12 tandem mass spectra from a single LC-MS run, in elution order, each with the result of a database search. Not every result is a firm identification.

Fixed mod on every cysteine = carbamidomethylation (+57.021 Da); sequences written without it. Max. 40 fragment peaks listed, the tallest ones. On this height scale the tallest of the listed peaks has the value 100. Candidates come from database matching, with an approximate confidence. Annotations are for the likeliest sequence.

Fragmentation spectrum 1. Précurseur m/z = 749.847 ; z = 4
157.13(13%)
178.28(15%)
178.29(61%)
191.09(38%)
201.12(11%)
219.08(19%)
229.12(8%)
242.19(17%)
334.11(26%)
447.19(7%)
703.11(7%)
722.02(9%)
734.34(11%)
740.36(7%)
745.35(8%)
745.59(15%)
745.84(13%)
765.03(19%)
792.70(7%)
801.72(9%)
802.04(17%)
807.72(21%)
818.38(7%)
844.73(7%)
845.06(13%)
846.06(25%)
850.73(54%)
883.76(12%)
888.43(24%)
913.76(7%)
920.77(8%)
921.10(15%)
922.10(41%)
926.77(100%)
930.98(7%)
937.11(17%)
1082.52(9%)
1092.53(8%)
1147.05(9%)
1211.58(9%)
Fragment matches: -
Possible identities: unknown
Neutral mass: 2995.359 Da

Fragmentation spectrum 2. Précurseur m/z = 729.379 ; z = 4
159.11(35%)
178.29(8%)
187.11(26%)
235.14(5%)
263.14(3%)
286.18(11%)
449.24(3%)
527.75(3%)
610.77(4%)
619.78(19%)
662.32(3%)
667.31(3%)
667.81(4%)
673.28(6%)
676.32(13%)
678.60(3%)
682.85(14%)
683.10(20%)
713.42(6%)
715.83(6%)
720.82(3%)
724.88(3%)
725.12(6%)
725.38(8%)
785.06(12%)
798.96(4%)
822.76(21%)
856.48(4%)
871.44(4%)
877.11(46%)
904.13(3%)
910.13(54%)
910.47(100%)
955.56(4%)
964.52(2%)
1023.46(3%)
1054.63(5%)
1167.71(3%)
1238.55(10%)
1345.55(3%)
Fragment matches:
713.42 → y6
955.56 → y8
1054.63 → y9
1167.71 → y10
798.96 → y15++
856.48 → y16++
785.06 → y21+++
822.76 → y22+++
877.11 → y23+++
910.13 → y24+++
682.85 → y24++++
187.11 → b2
286.18 → b3
449.24 → b4
159.11 → a2
724.88 → precursor-H2O++++
725.12 → precursor-NH3++++
235.14 → int(VY-CO)
263.14 → int(VY)
683.10 → y24++++ isotope
725.38 → precursor-NH3++++ isotope
910.47 → y24+++ isotope
Possible identities:
- SVVYICEHNTN(deam)GAMGIIVNKPLENLK, probability 0.85
Formula: C127H208N34O40S2 | Calculated monoisotopic mass: 2913.4729 Da | Explained intensity: 80% | Cleavages seen: 10 of 25 | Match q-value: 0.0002 | Protein's organism: Escherichia coli | Neutral mass: 2913.487 Da

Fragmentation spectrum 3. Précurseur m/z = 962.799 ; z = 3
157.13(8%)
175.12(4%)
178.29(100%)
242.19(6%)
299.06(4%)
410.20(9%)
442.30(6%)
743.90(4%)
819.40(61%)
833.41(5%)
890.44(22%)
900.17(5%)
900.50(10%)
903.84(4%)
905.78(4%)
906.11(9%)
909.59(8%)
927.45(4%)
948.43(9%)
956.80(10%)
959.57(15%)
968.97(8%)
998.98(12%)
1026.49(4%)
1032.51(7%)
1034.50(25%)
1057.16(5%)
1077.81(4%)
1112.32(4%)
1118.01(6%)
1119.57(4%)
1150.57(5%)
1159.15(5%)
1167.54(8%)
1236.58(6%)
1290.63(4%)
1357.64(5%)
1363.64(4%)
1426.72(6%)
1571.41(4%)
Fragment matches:
175.12 → y1
819.40 → y9
410.20 → y9++
890.44 → y10
1032.51 → y12
1236.58 → y14
905.78 → y28+++
1034.50 → b10
1290.63 → b12
998.98 → b20++
956.80 → precursor-H2O+++
906.11 → y28+++ isotope
Possible identities:
- GNPTVEAEVHLE(me)GGFVGM(ox)AAAPSGASTGSR, probability 0.15
- GNPTVE(me)AEVHLEGGFVGM(ox)AAAPSGASTGSR, probability 0.10
- GNPTVEAE(me)VHLEGGFVGM(ox)AAAPSGASTGSR, probability 0.10
Too few site-determining ions to place the modification firmly.
Neutral mass: 2885.375 Da

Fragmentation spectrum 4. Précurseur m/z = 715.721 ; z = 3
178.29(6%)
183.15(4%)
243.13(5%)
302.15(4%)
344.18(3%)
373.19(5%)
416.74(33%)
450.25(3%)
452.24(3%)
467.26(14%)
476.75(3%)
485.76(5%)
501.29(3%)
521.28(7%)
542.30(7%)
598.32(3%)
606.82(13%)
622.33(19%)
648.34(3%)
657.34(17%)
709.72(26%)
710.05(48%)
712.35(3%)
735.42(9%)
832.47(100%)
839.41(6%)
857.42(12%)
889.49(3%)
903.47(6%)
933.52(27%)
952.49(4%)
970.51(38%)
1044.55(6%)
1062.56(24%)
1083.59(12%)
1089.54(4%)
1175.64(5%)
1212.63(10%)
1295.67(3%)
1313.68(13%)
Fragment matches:
450.25 → y3
521.28 → y4
622.33 → y5
735.42 → y6
832.47 → y7
416.74 → y7++
933.52 → y8
467.26 → y8++
1062.56 → y9
1175.64 → y10
302.15 → b3
373.19 → b4
501.29 → b5
857.42 → b9
970.51 → b10
485.76 → b10++
1083.59 → b11
542.30 → b11++
1212.63 → b12
606.82 → b12++
1313.68 → b13
657.34 → b13++
839.41 → b9-H2O
952.49 → b10-H2O
476.75 → b10-H2O++
1295.67 → b13-H2O
648.34 → b13-H2O++
709.72 → precursor-H2O+++
710.05 → precursor-NH3+++
243.13 → int(IE)
344.18 → int(IET)
Possible identities:
- GLMAKPDGSIIETPITANFR(me), probability 0.85
Formula: C95H157N25O29S | Calculated monoisotopic mass: 2144.1300 Da | Explained intensity: 93% | Cleavages seen: 12 of 19 | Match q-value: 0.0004 | Protein's organism: Escherichia coli | Neutral mass: 2144.141 Da

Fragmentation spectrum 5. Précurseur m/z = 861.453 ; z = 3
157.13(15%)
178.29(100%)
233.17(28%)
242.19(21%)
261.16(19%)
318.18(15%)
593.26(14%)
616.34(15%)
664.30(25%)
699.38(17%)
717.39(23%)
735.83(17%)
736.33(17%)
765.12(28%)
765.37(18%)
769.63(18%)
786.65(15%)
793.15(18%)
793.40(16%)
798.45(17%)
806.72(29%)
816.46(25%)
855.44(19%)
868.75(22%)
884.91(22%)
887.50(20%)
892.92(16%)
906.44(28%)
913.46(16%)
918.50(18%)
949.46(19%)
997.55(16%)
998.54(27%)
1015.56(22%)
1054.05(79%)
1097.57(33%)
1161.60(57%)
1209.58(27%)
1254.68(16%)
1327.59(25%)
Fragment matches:
918.50 → y8
616.34 → y11++
913.46 → y16++
1054.05 → y19++
1097.57 → y20++
1161.60 → y22++
261.16 → b2
318.18 → b3
233.17 → a2
855.44 → precursor-H2O+++
Possible identities:
- LFGASPAICSSFLQGKPTSLPFEK, probability 0.90
Formula: C119H184N28O34S | Calculated monoisotopic mass: 2581.3250 Da | Explained intensity: 30% | Cleavages seen: 7 of 23 | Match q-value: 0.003 | Protein's organism: Escherichia coli | Neutral mass: 2581.337 Da | Termini: one end was not made by the enzyme

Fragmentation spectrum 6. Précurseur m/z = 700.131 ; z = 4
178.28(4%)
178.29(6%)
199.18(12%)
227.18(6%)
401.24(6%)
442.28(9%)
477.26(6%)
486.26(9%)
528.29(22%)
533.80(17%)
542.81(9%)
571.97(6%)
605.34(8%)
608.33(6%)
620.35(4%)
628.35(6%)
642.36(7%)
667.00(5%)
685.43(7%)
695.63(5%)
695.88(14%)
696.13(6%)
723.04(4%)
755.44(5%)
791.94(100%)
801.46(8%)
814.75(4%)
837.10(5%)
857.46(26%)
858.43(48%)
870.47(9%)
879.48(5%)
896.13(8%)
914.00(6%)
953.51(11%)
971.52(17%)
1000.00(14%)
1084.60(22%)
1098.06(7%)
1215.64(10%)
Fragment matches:
685.43 → y7
791.94 → y15++
528.29 → y15+++
857.46 → y16++
571.97 → y16+++
914.00 → y17++
642.36 → b6
755.44 → b7
870.47 → b8
971.52 → b9
486.26 → b9++
1084.60 → b10
542.81 → b10++
1215.64 → b11
608.33 → b11++
953.51 → b9-H2O
477.26 → b9-H2O++
533.80 → b10-H2O++
695.63 → precursor-H2O++++
695.88 → precursor-NH3++++
696.13 → precursor-NH3++++ isotope
Possible identities:
- RLSLGDLDTLMPQDMINAKPISAAVK, probability 0.90
Formula: C121H209N33O38S2 | Calculated monoisotopic mass: 2796.4878 Da | Explained intensity: 66% | Cleavages seen: 7 of 25 | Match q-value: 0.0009 | Protein's organism: Escherichia coli | Neutral mass: 2796.495 Da | Termini: one end was not made by the enzyme

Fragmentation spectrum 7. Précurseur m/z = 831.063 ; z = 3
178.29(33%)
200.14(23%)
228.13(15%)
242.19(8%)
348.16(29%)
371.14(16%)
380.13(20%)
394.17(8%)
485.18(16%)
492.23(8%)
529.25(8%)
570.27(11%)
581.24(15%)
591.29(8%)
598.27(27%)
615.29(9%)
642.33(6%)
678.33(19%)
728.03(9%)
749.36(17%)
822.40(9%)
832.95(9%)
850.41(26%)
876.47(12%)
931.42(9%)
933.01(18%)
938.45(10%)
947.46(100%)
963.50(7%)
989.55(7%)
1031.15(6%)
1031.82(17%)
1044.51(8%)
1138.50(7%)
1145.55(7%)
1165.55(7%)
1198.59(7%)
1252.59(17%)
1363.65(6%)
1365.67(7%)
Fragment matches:
492.23 → y4
591.29 → y5
678.33 → y6
749.36 → y7
850.41 → y8
963.50 → y9
1165.55 → y11
1252.59 → y12
1365.67 → y13
947.46 → y18++
228.13 → b2
485.18 → b4
598.27 → b5
938.45 → y18-H2O++
371.14 → b3-NH3
581.24 → b5-NH3
200.14 → a2
570.27 → a5
529.25 → int(PCSAL)
642.33 → int(PCSALL)
Possible identities:
- NLCN(-nh3)IPCSALLSSDITASVNCAK, probability 0.65
- N(-nh3)LCNIPCSALLSSDITASVNCAK, probability 0.10
Too few site-determining ions to place the modification firmly.
Neutral mass: 2490.167 Da

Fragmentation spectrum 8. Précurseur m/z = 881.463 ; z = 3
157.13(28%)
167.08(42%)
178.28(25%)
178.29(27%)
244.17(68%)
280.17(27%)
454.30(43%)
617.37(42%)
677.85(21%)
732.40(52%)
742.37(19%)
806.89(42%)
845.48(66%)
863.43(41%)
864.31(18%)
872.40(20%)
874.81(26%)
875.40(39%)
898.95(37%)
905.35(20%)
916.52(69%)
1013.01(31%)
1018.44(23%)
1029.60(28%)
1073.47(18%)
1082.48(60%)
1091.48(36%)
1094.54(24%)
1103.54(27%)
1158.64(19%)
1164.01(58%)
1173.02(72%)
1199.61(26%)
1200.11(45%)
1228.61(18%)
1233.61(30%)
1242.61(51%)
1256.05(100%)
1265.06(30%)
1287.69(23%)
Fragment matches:
244.17 → y2
454.30 → y4
617.37 → y5
732.40 → y6
845.48 → y7
916.52 → y8
1029.60 → y9
1158.64 → y10
1287.69 → y11
677.85 → b14++
742.37 → b15++
806.89 → b16++
863.43 → b17++
898.95 → b18++
1013.01 → b20++
1094.54 → b21++
1199.61 → b23++
1200.11 → b23++ isotope
Possible identities:
- KTPGGAPSTSEEVLEELALDYPLPK isolated at M+1, probability 0.90
Formula: C118H189N27O41 | Calculated monoisotopic mass: 2640.3534 Da | Explained intensity: 47% | Cleavages seen: 9 of 24 | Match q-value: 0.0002 | Protein's organism: Escherichia coli | Neutral mass: 2641.367 Da (M+1 peak)

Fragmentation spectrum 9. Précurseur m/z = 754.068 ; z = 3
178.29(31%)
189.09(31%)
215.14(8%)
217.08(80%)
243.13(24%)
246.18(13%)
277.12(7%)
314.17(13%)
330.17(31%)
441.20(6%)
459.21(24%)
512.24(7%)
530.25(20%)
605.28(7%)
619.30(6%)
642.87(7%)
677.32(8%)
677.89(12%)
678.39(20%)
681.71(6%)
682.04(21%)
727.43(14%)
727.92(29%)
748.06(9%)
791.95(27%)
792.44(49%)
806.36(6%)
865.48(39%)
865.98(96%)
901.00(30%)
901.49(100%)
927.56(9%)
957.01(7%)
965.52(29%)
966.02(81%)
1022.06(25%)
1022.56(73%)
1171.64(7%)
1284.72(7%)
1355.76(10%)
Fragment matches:
246.18 → y2
927.56 → y8
1171.64 → y10
1284.72 → y11
642.87 → y11++
1355.76 → y12
678.39 → y12++
727.92 → y13++
792.44 → y14++
865.98 → y15++
901.49 → y16++
966.02 → y17++
1022.56 → y18++
682.04 → y18+++
217.08 → b2
330.17 → b3
459.21 → b4
530.25 → b5
677.32 → b6
806.36 → b7
957.01 → y17-H2O++
441.20 → b4-H2O
512.24 → b5-H2O
189.09 → a2
748.06 → precursor-H2O+++
215.14 → int(EL-CO)
243.13 → int(EL)
277.12 → int(FE)
314.17 → int(LEA)
Possible identities:
- SELEAFEVALEN(deam)VRPTVEVK, probability 0.95
Formula: C100H162N24O35 | Calculated monoisotopic mass: 2259.1634 Da | Explained intensity: 78% | Cleavages seen: 11 of 19 | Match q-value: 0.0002 | Protein's organism: Escherichia coli | Neutral mass: 2259.182 Da

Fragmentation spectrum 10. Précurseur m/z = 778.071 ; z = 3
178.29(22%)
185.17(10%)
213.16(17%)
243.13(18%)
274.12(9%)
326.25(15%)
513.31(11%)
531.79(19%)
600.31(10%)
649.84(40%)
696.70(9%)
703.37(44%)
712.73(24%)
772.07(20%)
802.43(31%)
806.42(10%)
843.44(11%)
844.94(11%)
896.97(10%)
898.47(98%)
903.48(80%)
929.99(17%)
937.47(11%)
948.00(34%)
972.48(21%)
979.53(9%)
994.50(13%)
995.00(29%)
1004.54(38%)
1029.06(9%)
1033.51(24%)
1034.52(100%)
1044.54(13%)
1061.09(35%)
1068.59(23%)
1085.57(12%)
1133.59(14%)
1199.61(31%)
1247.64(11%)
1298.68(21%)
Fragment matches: -
Possible identities: unidentified
Neutral mass: 2331.191 Da

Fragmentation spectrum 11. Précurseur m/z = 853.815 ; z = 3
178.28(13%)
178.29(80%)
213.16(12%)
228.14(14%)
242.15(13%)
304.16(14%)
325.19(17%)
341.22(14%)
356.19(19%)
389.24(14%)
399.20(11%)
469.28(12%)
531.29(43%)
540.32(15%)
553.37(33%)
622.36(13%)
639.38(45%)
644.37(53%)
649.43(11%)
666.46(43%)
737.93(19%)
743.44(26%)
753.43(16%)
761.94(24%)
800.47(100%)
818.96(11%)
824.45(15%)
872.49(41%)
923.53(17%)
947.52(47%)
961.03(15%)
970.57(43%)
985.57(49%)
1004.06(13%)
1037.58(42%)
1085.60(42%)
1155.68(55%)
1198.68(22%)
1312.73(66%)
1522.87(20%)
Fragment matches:
304.16 → y2
531.29 → y4
644.37 → y5
743.44 → y6
800.47 → y7
970.57 → y9
1085.60 → y10
1198.68 → y11
1312.73 → y12
1522.87 → y14
761.94 → y14++
818.96 → y15++
961.03 → y19++
242.15 → b2
356.19 → b3
469.28 → b4
540.32 → b5
639.38 → b6
753.43 → b8
923.53 → b10
1037.58 → b11
622.36 → b6-NH3
213.16 → int(VL)
228.14 → int(NL)
325.19 → int(NPI)
341.22 → int(INL)
Possible identities:
- IQNLAVGGVANPINLDGLGVLNLER, probability 0.99
Formula: C112H191N33O35 | Calculated monoisotopic mass: 2558.4180 Da | Explained intensity: 62% | Cleavages seen: 17 of 24 | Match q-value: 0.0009 | Protein's organism: Escherichia coli | Neutral mass: 2558.423 Da | Termini: one end was not made by the enzyme

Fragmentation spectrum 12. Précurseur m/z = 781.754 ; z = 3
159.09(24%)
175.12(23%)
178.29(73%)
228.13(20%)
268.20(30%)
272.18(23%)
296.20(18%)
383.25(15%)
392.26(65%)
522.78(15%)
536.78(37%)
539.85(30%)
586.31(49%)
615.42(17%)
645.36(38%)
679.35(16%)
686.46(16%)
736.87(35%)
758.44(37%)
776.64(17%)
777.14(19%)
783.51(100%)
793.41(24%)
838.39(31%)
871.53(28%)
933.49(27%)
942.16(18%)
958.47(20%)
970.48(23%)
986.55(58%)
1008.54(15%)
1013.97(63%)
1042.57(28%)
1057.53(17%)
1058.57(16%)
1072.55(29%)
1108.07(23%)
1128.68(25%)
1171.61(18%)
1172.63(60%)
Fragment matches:
175.12 → y1
645.36 → y5
758.44 → y6
871.53 → y7
986.55 → y8
1172.63 → y9
1042.57 → y17++
1108.07 → y18++
1072.55 → b9
536.78 → b9++
1171.61 → b10
586.31 → b10++
679.35 → b11++
736.87 → b12++
793.41 → b13++
970.48 → b16-NH3++
159.09 → immonium W
Possible identities:
- KMVEREEAVVWDILDE(me)VIR, probability 0.60
- KMVEREEAVVWDILD(me)EVIR, probability 0.25
Too few site-determining ions to place the modification firmly.
Protein's organism: Escherichia coli | Neutral mass: 2342.240 Da

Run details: The sample was sourced from Escherichia coli. The sample: fraction: peptide SEC fraction 7. Protease used: trypsin. Setup: Orbitrap Fusion Lumos, HCD.